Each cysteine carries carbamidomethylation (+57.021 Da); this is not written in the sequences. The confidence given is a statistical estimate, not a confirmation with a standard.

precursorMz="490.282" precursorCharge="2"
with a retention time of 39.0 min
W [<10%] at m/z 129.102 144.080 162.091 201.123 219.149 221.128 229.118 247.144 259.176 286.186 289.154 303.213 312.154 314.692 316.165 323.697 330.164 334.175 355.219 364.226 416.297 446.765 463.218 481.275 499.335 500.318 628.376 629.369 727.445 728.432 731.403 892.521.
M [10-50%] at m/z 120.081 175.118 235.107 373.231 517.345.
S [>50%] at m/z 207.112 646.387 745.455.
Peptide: SFVETLKR
Chance of being right: 0.99
Molecular formula: C44H74N12O13; Theoretical neutral mass: 978.5498 Da; Matched intensity: 96%; From protein: Translation initiation factor eIF2B subunit beta (EIF2B2, P49770); Stretches of unproven order: none
Fragment annotation: F immonium at 120.081, y1 at 175.118, internal-VE-28 at 201.123, a2 at 207.112, internal-FV-28 at 219.149, internal-VE at 229.118, b2 at 235.107, internal-FV at 247.144, y4(2+) at 259.176, y2-17 at 286.186, y2 at 303.213, internal-VET-18 at 312.154, y5-18(2+) at 314.692, b3-18 at 316.165, y5(2+) at 323.697, internal-VET at 330.164, b3 at 334.175, y6-18(2+) at 364.226, y6(2+) at 373.231, y3 at 416.297, y7(2+) at 446.765, b4 at 463.218, p-18(2+) at 481.275, y4-18 at 499.335, y4-17 at 500.318, y4 at 517.345, y5-18 at 628.376, y5 at 646.387, y6-18 at 727.445, y6-17 at 728.432, y6 at 745.455, y7 at 892.521

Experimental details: Origin (species): Homo sapiens. Ions fragmented via HCD.